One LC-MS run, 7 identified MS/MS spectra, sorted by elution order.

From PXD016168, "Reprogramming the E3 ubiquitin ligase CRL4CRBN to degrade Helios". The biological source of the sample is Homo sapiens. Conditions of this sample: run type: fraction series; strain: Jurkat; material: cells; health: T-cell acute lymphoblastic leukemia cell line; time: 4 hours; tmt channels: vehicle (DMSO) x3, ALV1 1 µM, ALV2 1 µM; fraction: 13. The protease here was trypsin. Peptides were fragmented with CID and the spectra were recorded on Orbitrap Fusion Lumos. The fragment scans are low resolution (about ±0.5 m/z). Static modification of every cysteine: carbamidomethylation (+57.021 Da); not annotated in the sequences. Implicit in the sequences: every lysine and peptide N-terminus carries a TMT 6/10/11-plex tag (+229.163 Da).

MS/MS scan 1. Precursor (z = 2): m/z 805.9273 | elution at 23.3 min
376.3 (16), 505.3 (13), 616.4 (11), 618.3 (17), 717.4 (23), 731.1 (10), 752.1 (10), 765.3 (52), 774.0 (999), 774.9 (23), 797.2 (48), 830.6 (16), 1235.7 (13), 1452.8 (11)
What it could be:
1. SNGQTIM(+15.99)EEK | 90%
Protein match: Rho guanine nucleotide exchange factor 6 (ARHGEF6, Q15052)
Neutral mass: 1609.840 Da
Marked peaks: 376.3 = y1, 505.3 = y2, 717.4 = b5, 1235.7 = b9, 797.2 = parent-H2O++

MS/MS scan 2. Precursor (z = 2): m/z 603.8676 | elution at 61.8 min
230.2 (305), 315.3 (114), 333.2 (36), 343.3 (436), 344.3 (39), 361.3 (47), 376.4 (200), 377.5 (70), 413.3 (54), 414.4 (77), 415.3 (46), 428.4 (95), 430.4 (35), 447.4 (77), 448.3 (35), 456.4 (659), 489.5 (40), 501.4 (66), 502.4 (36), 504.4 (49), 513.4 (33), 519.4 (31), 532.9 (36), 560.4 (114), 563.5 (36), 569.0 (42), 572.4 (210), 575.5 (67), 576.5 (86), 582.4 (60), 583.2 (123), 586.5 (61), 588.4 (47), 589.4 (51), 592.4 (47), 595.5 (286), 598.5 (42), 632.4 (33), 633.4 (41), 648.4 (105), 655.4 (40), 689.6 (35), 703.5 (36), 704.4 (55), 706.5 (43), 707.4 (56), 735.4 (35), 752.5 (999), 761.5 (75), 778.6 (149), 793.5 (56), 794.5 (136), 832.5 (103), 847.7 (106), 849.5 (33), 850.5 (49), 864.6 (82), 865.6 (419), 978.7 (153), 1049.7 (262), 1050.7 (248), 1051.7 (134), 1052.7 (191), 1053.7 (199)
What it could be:
1. LASMAQK | 99%
Protein match: Threonine--tRNA ligase, mitochondrial (TARS2, Q9BW92)
Neutral mass: 1205.721 Da
Marked peaks: 376.4 = y1, 504.4 = y2, 575.5 = y3, 706.5 = y4, 793.5 = y5, 864.6 = y6, 343.3 = b1, 414.4 = b2, 501.4 = b3, 632.4 = b4, 703.5 = b5, 847.7 = y6-NH3, 315.3 = a1, 377.5 = y1 isotope

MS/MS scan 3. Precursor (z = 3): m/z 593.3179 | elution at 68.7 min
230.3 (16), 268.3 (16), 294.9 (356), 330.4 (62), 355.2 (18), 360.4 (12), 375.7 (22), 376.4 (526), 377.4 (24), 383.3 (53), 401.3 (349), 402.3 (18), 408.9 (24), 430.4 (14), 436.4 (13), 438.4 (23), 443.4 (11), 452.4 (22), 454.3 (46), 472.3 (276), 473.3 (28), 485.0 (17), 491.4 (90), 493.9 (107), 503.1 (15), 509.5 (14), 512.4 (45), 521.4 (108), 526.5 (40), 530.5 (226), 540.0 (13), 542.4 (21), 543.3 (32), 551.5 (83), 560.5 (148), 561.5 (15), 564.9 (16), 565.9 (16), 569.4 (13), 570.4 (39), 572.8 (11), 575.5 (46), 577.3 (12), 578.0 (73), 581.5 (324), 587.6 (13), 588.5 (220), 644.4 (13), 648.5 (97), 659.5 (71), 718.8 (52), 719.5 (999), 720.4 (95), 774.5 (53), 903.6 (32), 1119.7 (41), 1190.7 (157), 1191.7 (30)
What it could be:
1. AEFAAPSTDAPDK | 99%
Protein match: Exosome complex component RRP43 (EXOSC8, Q96B26)
Neutral mass: 1776.932 Da
Marked peaks: 376.4 = y1, 491.4 = y2, 588.5 = y3, 294.9 = y3++, 659.5 = y4, 330.4 = y4++, 774.5 = y5, 438.4 = y6++, 530.5 = y8++, 430.4 = b2, 648.5 = b4, 719.5 = b5, 408.9 = b6++, 903.6 = b7, 452.4 = b7++, 1119.7 = b9, 560.5 = b9++, 1190.7 = b10, 570.4 = y3-H2O, 521.4 = y8-H2O++, 493.9 = b8-H2O++, 551.5 = b9-H2O++, 377.4 = y1 isotope, 720.4 = b5 isotope, 1191.7 = b10 isotope

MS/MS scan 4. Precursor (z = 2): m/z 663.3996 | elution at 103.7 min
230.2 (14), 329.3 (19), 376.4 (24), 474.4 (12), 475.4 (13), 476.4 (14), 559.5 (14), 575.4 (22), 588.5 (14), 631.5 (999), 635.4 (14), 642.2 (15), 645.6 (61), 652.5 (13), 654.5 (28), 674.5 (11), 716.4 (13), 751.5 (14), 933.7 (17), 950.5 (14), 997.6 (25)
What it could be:
1. VFVVM(+15.99)EK | 90%
Neutral mass: 1324.785 Da
Marked peaks: 376.4 = y1, 652.5 = y3, 997.6 = y6, 329.3 = b1, 476.4 = b2, 575.4 = b3, 674.5 = b4, 950.5 = b6, 654.5 = parent-H2O++

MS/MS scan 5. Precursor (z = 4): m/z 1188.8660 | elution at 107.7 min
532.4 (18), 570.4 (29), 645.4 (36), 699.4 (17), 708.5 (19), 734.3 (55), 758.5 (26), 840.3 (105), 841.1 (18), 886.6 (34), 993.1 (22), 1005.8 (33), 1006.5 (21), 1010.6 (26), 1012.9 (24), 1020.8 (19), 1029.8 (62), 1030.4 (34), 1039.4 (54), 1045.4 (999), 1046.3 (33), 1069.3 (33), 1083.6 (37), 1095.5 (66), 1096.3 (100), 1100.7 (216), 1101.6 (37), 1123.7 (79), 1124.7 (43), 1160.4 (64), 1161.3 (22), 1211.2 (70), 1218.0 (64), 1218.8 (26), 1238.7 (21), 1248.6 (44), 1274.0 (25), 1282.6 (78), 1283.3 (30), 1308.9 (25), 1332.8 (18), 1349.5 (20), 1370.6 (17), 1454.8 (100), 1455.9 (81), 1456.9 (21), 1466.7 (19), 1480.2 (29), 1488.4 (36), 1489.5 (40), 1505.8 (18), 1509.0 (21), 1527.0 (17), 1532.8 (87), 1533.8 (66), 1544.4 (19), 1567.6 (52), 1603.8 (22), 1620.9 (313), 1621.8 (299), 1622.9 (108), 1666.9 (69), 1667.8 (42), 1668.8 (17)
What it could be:
1. SGSALLQSQSSTEDPKDEPAELKPDSEDLSSQSSASK | 90%
Protein match: E3 ubiquitin-protein ligase BRE1A (RNF20, Q5VTR2)
Neutral mass: 4751.435 Da
Marked peaks: 708.5 = y5, 1010.6 = y8, 1123.7 = y9, 1238.7 = y10, 1454.8 = y12, 1666.9 = y14, 1069.3 = y16++, 1045.4 = y23+++, 532.4 = b4, 645.4 = b5, 758.5 = b6, 886.6 = b7, 1505.8 = b13, 1620.9 = b14, 1308.9 = b21++, 1100.7 = b25+++, 1603.8 = b14-NH3, 1124.7 = y9 isotope, 1455.9 = y12 isotope, 1621.8 = b14 isotope, 1667.8 = y14 isotope

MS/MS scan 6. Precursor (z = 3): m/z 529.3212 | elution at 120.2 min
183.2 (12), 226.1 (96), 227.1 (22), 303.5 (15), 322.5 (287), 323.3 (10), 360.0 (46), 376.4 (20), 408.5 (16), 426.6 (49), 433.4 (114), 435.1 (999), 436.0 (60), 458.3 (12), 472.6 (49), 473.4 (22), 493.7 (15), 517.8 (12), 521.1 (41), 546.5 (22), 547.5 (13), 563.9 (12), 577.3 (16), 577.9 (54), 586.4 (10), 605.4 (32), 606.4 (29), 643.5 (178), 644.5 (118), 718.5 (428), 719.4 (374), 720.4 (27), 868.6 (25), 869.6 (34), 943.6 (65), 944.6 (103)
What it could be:
1. NNFIPQPIGK | 99%
Protein match: E3 ubiquitin-protein ligase UBR5 (UBR5, O95071)
Neutral mass: 1584.942 Da
Marked peaks: 376.4 = y1, 433.4 = y2, 546.5 = y3, 643.5 = y4, 322.5 = y4++, 868.6 = y6, 435.1 = y6++, 458.3 = b2, 605.4 = b3, 718.5 = b4, 943.6 = b6, 472.6 = b6++, 521.1 = b7++

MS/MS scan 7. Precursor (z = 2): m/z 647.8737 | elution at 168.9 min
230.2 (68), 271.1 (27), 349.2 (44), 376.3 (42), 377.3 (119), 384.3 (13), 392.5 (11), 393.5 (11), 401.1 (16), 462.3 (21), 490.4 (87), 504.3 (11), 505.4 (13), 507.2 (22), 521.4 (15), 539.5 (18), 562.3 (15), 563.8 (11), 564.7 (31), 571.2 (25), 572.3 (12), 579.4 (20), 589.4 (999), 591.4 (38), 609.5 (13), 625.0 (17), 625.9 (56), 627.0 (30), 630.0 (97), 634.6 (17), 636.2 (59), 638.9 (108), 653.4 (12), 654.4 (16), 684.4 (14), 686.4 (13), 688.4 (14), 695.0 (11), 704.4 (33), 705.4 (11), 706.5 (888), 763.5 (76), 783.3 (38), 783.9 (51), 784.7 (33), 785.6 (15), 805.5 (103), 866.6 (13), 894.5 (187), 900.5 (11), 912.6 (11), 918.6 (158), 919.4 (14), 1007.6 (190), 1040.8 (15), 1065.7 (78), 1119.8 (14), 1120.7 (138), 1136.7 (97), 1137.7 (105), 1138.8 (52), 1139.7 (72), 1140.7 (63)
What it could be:
1. FLTDGMLLR | 99%
Protein match: ATP-dependent RNA helicase DHX33 (DHX33, Q9H6R0)
Neutral mass: 1293.733 Da
Marked peaks: 589.4 = y5, 704.4 = y6, 805.5 = y7, 918.6 = y8, 377.3 = b1, 490.4 = b2, 591.4 = b3, 706.5 = b4, 763.5 = b5, 894.5 = b6, 1007.6 = b7, 1120.7 = b8, 349.2 = a1, 462.3 = a2, 638.9 = parent-H2O++, 705.4 = y6 isotope, 919.4 = y8 isotope